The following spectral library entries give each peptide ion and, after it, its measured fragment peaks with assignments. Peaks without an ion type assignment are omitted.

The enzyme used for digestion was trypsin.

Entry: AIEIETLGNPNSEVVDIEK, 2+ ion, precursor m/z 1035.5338
147.113 6 y1
157.133 18 a2
185.128 32 b2
215.139 9 int TL
243.133 15 int IE
258.144 8 y2-H2O
276.156 10 y2
314.171 55 b3
372.178 6 int EIE
389.239 8 y3
399.261 7 a4
427.255 20 b4
443.212 9 int EVVD
504.266 29 y4
527.247 8 int PNSEV
556.294 10 b5
603.335 20 y5
626.317 6 int PNSEVV
639.335 22 b6-H2O
657.346 20 b6
702.402 11 y6
752.421 12 b7-H2O
918.474 8 y8
1129.571 100 y10
1243.616 26 y11
1283.606 6 y12-NH3
1300.637 95 y12
1413.722 23 y13
1514.766 27 y14
1643.815 16 y15
Probability correct: 99%

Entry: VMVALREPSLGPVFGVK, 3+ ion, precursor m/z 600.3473
129.103 17 y1-H2O
130.087 8 y1-NH3
147.113 16 y1
171.113 4 int VA
201.123 6 int SL
203.121 67 a2
231.116 35 b2
303.203 7 y3
450.272 10 y4
643.365 5 y12++
699.907 10 y13++
703.414 10 y7
735.427 43 y14++
784.961 100 y15++
850.480 20 y16++
1000.591 6 y10
Probability correct: 99%

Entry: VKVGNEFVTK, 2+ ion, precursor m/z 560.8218
84.045 5 imm. E-H2O
84.081 18 imm. K-NH3
102.055 6 imm. E
120.081 11 imm. F
129.102 100 y1-H2O
130.086 11 y1-NH3
147.113 22 y1
228.171 16 b2
248.160 8 y2
327.239 5 b3
511.289 15 y9++
794.402 14 y7
893.473 35 y8
Probability correct: 99%

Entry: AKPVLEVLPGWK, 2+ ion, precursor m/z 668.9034
102.056 10 imm. E
129.102 100 y1-H2O
130.087 8 y1-NH3
147.113 21 y1
159.091 10 imm. W
200.139 19 b2
310.213 8 int PVL
439.253 5 int PVLE
487.267 27 y4
569.338 27 y10++
600.345 6 y5
828.462 9 y7
941.544 25 y8
1137.668 26 y10
Probability correct: 99%

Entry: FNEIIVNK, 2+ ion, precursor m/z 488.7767
72.081 17 imm. V
84.081 11 imm. K-NH3
86.097 59 imm. L/I
87.056 5 imm. N
102.055 5 imm. E
120.081 100 imm. F
129.102 32 y1-H2O
130.086 5 y1-NH3
147.113 15 y1
185.165 19 int IV-CO
213.159 6 int IV
234.123 6 a2
244.092 8 int NE
244.127 6 y2-NH3
245.092 14 b2-NH3
261.155 32 y2
262.118 23 b2
356.217 5 int EII
357.176 6 int NEI
360.223 21 y3
374.134 5 b3-NH3
391.159 10 b3
473.308 24 y4
586.394 10 y5
715.435 12 y6
829.480 8 y7
Probability correct: 99%

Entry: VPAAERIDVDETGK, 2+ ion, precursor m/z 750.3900
129.102 78 y1-H2O
130.087 20 y1-NH3
147.113 35 y1
169.134 9 a2
204.134 50 y2
240.133 8 int PAA
305.182 44 y3
434.224 28 y4
648.319 22 y6
691.843 9 y13-H2O++
692.348 10 y13-NH3++
700.853 100 y13++
741.383 36 precursor-H2O++
852.444 32 b8
1066.547 47 b10
1195.590 42 b11
1296.642 19 b12
1303.640 19 y12
1353.652 9 b13
Probability correct: 99%